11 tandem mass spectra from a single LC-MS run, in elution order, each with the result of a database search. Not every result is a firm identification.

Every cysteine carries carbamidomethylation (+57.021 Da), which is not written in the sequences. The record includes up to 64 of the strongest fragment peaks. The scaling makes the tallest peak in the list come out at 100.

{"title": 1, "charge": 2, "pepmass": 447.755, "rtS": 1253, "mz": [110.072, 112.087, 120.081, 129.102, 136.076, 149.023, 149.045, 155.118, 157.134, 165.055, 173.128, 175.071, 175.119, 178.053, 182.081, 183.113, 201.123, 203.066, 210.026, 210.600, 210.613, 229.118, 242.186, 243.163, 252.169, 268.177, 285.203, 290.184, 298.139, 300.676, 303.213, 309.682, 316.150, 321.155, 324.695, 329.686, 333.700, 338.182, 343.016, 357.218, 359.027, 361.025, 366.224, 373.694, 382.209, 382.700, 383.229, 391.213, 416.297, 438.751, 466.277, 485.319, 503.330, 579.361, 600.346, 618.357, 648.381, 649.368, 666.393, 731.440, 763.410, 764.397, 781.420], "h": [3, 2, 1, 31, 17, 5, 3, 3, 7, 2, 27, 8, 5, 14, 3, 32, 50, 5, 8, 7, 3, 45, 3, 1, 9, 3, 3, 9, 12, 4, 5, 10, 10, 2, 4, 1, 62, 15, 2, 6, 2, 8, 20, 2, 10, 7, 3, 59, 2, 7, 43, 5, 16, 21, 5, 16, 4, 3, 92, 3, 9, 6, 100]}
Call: IDSLKRY
Match probability: 95%
PTMs: none | Elemental formula: C40H67N11O12 | Neutral mass: 893.495 Da
Identified fragments: immonium R-NH3 112.09; immonium Y 136.08; int DS-CO 175.07; y1 182.08; a2 201.12; int DS 203.07; b2 229.12; int LK 242.19; int KR 285.20; y4^2 290.18; b3-H2O 298.14; b3 316.15; y2-NH3 321.16; y5-H2O^2 324.70; y5^2 333.70; y2 338.18; b6^2 357.22; y6-H2O^2 382.21; y6-NH3^2 382.70; y6^2 391.21; precursor-H2O^2 438.75; y3 466.28; int SLKR 485.32; y4 579.36; y5-H2O 648.38; y5-NH3 649.37; y5 666.39; y6-H2O 763.41; y6-NH3 764.40; y6 781.42

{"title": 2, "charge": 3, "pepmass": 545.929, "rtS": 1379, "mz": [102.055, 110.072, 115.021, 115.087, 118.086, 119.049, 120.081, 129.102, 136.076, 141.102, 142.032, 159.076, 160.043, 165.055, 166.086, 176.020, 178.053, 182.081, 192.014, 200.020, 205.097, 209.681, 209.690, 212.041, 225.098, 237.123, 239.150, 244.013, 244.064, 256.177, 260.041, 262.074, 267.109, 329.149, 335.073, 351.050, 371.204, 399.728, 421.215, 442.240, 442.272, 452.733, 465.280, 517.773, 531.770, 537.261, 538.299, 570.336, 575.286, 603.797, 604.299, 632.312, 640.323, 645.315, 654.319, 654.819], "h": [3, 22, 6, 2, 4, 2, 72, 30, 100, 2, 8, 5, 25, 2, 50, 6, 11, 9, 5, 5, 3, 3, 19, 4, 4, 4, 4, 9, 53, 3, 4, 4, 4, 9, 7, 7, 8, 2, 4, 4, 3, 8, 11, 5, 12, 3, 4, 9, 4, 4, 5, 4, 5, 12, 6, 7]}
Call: VRDAKPEEHSGTYF
Match probability: 99%
PTMs: none | Elemental formula: C72H106N20O24 | Neutral mass: 1634.765 Da
Identified fragments: immonium E 102.06; immonium H 110.07; b2-NH3^2 120.08; immonium Y 136.08; int GT 159.08; y1 166.09; int HS 225.10; b2-NH3 239.15; b2 256.18; int EH 267.11; y2 329.15; b3 371.20; b4 442.24; b9^2 531.77; b5 570.34; b10^2 575.29; b11^2 603.80; b11^2 M+1 604.30; b12-H2O^2 645.32; b12^2 654.32; b12^2 M+1 654.82

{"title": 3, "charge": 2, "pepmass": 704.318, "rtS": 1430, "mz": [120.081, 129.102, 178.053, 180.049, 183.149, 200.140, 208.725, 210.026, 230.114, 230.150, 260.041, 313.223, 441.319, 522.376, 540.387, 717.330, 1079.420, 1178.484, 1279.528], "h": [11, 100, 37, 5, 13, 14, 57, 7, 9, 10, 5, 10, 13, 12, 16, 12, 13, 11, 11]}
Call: KTVSCDSRPDGW
Match probability: 90%
PTMs: only the fixed ones | Elemental formula: C58H90N18O21S | Neutral mass: 1406.621 Da
Identified fragments: b2 230.15; y6 717.33; y9 1079.42; y10 1178.48; y11 1279.53

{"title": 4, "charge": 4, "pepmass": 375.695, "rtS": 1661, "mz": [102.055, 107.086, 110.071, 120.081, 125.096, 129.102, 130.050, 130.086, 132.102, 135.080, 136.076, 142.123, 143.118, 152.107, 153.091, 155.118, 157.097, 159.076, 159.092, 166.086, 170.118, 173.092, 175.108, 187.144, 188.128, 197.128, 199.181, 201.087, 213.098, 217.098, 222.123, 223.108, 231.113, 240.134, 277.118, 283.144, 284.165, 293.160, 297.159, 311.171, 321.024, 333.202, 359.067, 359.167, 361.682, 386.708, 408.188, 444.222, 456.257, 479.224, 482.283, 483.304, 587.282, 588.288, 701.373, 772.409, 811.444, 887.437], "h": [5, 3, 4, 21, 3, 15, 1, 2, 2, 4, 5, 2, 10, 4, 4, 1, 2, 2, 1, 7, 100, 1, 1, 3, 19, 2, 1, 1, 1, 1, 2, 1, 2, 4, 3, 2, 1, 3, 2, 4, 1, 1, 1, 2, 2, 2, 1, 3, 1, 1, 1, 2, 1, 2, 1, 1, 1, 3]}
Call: QKAEGVDAIRHEF
Match probability: 90%
PTMs: none | Elemental formula: C65H102N20O21 | Neutral mass: 1498.751 Da
Identified fragments: immonium E 102.06; immonium H 110.07; b2-H2O^2 120.08; y1 166.09; b2-NH3 240.13; y2-H2O 277.12; b3-NH3 311.17; y6^2 386.71; y7^2 444.22; y4 588.29; y5 701.37; y6 772.41; y7 887.44

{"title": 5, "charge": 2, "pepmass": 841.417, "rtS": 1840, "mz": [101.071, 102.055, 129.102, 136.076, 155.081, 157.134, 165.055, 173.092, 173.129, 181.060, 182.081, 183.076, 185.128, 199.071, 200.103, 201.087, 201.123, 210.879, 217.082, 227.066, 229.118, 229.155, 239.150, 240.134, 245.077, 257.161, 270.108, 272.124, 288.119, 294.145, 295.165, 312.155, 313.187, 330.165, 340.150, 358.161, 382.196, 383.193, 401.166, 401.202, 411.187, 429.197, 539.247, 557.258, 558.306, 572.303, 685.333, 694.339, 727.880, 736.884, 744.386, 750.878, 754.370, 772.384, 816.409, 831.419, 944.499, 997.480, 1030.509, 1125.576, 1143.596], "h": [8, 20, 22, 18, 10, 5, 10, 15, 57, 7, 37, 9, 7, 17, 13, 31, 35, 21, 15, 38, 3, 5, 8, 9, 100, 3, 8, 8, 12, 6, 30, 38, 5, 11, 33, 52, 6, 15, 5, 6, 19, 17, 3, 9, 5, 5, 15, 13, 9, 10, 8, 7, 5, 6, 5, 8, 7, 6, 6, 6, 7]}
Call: EDIAQKSKAEAESLY
Match probability: 99%
PTMs: none | Elemental formula: C72H116N18O28 | Neutral mass: 1680.819 Da
Identified fragments: immonium Q 101.07; a1 102.06; immonium Y 136.08; int IA-CO 157.13; int AE-CO 173.09; int SL-CO 173.13; y1 182.08; int AE-H2O 183.08; int IA 185.13; int AQ 200.10; int AE 201.09; int SL 201.12; a2 217.08; b2-H2O 227.07; int DI 229.12; b2 245.08; int QK 257.16; int AES-H2O 270.11; int AEA 272.12; int AES 288.12; y2 295.17; int IAQ 313.19; a3 330.17; b3-H2O 340.15; b3 358.16; y3 382.20; int AEAE 401.17; a4 401.20; b4-H2O 411.19; b4 429.20; b5-H2O 539.25; b5 557.26; b13-H2O^2 685.33; b13^2 694.34; a7 744.39; b14^2 750.88; b7-H2O 754.37; b7 772.38; y9 997.48; y10 1125.58

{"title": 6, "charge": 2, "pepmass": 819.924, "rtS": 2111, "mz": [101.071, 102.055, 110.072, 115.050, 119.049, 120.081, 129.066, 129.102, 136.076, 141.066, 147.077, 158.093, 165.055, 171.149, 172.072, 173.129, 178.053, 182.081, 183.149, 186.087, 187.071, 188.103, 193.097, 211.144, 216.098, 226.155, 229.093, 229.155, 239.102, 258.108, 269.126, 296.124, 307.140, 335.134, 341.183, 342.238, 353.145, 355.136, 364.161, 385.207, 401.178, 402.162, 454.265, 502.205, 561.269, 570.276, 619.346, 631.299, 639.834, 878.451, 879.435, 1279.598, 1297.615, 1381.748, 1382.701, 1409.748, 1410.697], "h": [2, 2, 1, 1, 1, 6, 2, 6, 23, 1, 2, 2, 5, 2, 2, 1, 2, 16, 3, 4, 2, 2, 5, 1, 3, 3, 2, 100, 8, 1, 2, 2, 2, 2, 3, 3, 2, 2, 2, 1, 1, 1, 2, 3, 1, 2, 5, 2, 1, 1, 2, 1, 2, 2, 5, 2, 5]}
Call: unidentified
Neutral mass: 1637.833 Da

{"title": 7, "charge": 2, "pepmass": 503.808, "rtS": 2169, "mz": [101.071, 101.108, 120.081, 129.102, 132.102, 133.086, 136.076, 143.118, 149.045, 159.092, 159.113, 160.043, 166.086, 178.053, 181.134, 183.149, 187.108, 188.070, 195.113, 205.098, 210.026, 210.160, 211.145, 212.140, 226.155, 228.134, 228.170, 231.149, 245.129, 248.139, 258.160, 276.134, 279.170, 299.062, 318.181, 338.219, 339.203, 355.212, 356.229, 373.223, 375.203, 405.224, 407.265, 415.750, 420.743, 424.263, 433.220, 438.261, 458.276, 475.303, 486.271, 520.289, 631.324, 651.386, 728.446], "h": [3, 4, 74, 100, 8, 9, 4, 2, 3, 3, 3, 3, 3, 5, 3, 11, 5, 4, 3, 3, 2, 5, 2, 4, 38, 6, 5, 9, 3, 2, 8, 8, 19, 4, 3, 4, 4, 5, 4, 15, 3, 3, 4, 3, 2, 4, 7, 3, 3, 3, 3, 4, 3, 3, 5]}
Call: KVQFPKFL
Match probability: 90%
PTMs: none | Elemental formula: C51H79N11O10 | Neutral mass: 1005.601 Da
Identified fragments: immonium Q 101.07; a1 101.11; immonium F 120.08; y1 132.10; b2-H2O 210.16; b2-NH3 211.15; b2 228.17; y2 279.17; b3-H2O 338.22; b3-NH3 339.20; b3 356.23; int FPK 373.22; int VQF 375.20; y3 407.27; b7^2 438.26; b4-NH3 486.27; int FPKF 520.29; y5 651.39; b6 728.45

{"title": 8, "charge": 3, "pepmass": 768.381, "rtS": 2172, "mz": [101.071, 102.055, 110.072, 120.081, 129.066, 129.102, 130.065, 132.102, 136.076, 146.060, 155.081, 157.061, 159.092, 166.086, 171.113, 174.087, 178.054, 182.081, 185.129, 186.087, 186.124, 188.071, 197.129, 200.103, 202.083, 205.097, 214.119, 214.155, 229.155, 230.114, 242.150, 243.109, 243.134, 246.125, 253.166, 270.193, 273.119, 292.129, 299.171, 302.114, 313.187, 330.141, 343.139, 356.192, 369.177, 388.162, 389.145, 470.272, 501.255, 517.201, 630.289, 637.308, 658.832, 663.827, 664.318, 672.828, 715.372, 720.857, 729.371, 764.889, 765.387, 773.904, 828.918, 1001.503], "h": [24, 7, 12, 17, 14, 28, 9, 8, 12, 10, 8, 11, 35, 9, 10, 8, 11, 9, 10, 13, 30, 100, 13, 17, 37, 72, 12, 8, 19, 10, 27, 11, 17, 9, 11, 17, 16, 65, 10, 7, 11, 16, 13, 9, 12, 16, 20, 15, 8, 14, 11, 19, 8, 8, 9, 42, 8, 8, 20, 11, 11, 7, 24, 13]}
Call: IRAEKSGSGDASNALAQLGANSW
Match probability: 90%
PTMs: none | Elemental formula: C96H155N31O35 | Neutral mass: 2302.121 Da
Identified fragments: immonium Q 101.07; immonium E 102.06; immonium W 159.09; int GSG 202.08; y1 205.10; int LGA 242.15; int GAN 243.11; b2-NH3 253.17; b2 270.19; int ASN 273.12; y2 292.13; int NAL 299.17; int LAQ 313.19; int GANS 330.14; int LGAN 356.19; y3-H2O 388.16; y3-NH3 389.15; b4 470.27; b10^2 501.26; y5-NH3 517.20; y6-NH3 630.29; b13^2 637.31; b14-H2O^2 663.83; b14-NH3^2 664.32; b14^2 672.83; b15-NH3^2 720.86; b15^2 729.37; b16^2 764.89; b16^2 M+1 765.39; b17^2 828.92; b10 1001.50

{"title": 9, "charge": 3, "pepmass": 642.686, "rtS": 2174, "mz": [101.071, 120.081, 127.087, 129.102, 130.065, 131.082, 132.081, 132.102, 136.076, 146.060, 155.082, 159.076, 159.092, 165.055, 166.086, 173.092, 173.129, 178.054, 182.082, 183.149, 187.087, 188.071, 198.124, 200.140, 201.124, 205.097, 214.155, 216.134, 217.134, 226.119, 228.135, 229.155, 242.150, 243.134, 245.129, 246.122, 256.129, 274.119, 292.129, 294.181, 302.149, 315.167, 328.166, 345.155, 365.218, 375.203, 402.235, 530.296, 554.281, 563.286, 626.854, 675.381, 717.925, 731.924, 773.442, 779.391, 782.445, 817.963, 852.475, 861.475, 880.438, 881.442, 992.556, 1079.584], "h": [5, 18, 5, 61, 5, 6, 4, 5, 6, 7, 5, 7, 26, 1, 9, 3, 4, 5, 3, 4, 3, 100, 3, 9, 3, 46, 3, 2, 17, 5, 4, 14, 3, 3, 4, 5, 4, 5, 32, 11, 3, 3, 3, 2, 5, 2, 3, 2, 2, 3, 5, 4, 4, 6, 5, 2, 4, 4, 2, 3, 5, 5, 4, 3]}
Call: KSSVQLPQVREPITASW
Match probability: 99%
PTMs: none | Elemental formula: C86H140N24O26 | Neutral mass: 1925.036 Da
Identified fragments: immonium Q 101.07; immonium W 159.09; y1-H2O 187.09; b2-H2O 198.12; y1 205.10; b2 216.13; y2-H2O 274.12; y2 292.13; int SVQ 315.17; y3-H2O 345.16; b4 402.24; b5 530.30; b11^2 626.85; b12^2 675.38; b13^2 731.92; b14-H2O^2 773.44; b14^2 782.45; b15^2 817.96; b16-H2O^2 852.48; b16^2 861.48

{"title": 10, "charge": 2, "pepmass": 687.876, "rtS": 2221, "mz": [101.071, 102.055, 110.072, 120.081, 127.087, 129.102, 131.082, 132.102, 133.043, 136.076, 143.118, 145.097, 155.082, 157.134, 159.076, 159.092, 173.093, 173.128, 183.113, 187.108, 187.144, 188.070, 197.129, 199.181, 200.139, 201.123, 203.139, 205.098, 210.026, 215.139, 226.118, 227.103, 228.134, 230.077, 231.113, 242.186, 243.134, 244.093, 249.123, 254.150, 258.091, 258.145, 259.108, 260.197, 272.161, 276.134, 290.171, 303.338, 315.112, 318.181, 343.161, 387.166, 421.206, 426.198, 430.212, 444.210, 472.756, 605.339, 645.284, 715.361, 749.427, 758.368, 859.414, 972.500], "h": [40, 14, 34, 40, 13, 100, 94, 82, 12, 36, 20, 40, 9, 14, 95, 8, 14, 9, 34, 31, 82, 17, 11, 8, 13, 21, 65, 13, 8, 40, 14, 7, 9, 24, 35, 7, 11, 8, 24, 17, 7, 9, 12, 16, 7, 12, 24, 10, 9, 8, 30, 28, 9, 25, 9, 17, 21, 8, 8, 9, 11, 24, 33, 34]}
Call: TLKNEESGLISAL
Match probability: 98%
PTMs: none | Elemental formula: C59H103N15O22 | Neutral mass: 1373.737 Da
Identified fragments: immonium E 102.06; y1 132.10; a2 187.14; b2-H2O 197.13; y2 203.14; b2 215.14; int SGL 258.15; y3-H2O 272.16; y3 290.17; b8-H2O^2 421.21; b8^2 430.21; b6 715.36; b8 859.41; b9 972.50

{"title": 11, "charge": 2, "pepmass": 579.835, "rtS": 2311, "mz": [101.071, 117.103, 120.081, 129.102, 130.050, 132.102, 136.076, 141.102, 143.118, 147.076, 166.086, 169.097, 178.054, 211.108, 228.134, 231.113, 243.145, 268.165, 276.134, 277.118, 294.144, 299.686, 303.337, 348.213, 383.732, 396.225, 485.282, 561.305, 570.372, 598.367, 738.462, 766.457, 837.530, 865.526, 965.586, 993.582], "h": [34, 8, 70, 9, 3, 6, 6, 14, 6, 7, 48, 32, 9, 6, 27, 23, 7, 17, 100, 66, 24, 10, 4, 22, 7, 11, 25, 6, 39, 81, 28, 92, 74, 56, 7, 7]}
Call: RSIQLPAVQF
Match probability: 98%
PTMs: none | Elemental formula: C53H87N15O14 | Neutral mass: 1157.655 Da
Identified fragments: immonium Q 101.07; immonium F 120.08; int PA-CO 141.10; y1 166.09; int PA 169.10; int VQ 228.13; int PAV 268.17; y2-H2O 276.13; y2-NH3 277.12; y2 294.14; b5^2 299.69; b6^2 348.21; b7^2 383.73; int PAVQ 396.23; b4 485.28; y5 561.31; a5 570.37; b5 598.37; a7 738.46; b7 766.46; a8 837.53; b8 865.53; a9 965.59; b9 993.58

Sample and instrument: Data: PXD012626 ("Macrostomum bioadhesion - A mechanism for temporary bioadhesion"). The sample is from Macrostomum lignano. Recorded for this sample: strain: DV1; material: adhesive footprints. Proteins were subjected to digestion with chymotrypsin. Note that the data were acquired on Q Exactive with HCD fragmentation.